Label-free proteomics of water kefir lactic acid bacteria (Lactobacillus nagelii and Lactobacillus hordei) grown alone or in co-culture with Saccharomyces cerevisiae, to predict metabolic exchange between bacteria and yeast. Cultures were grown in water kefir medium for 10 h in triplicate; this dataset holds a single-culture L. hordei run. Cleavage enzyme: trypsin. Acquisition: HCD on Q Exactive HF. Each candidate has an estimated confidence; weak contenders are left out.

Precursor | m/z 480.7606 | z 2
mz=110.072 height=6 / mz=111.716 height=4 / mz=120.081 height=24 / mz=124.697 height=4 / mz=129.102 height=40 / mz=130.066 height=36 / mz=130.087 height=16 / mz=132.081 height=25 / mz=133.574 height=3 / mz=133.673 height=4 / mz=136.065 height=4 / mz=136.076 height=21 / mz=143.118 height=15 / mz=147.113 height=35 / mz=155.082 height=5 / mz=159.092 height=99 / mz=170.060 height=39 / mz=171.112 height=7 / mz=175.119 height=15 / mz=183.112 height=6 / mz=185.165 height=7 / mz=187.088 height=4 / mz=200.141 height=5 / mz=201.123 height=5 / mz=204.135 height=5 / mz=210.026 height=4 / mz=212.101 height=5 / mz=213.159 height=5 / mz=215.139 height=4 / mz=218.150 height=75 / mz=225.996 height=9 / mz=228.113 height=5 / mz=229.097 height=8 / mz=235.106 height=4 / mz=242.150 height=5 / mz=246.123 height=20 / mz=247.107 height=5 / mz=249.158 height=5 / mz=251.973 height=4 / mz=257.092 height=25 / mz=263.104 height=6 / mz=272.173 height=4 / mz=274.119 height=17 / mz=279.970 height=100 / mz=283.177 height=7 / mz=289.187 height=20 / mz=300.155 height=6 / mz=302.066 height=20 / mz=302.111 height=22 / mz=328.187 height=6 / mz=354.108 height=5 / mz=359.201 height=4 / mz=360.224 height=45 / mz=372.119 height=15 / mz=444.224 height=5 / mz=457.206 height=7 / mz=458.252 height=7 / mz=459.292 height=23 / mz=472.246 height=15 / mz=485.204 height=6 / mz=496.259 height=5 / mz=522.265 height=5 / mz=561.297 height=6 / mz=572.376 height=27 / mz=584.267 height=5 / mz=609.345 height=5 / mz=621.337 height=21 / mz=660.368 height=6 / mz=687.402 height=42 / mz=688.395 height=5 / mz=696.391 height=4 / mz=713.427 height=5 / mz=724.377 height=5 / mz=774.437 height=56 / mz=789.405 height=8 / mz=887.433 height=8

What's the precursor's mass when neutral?
The neutral mass is 959.507 Da, from (m/z − 1.00728) × 2.

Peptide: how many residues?
Length: 9 residues.

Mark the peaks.
y1+ +K 147.113 | y2+ +A 218.150 | y3+ +A 289.187 | y4+ +A 360.224 | y5+ +V 459.292 | y6+ +L 572.376 | y7+ +D 687.402 | y8+ +S 774.437 | b2+ +WS 274.119 | y1-H2O+ 129.102 | y1-NH3+ 130.087 | y2-H2O+ 200.141 | y2-NH3+ 201.123 | a2+ 246.123 | parent-NH3++ 472.246 | internal VA-CO 143.118 | internal VA 171.112 | internal LV-CO 185.165 | internal LV 213.159 | internal VAA 242.150 | internal DLV 328.187 | immonium W 159.092

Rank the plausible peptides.
1. WSDLVAAAK (prob. 0.99)

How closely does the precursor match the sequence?
Theoretical m/z = 480.7611, thus error = -1.0 ppm.

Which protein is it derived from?
Peptide ABC transporter substrate-binding protein (BSQ49_02080, A0A3S6QMC4, Liquorilactobacillus hordei), residues 491 to 499.

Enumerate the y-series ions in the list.
y1, y2, y3, y4, y5, y6, y7 and y8.

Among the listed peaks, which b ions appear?
b2.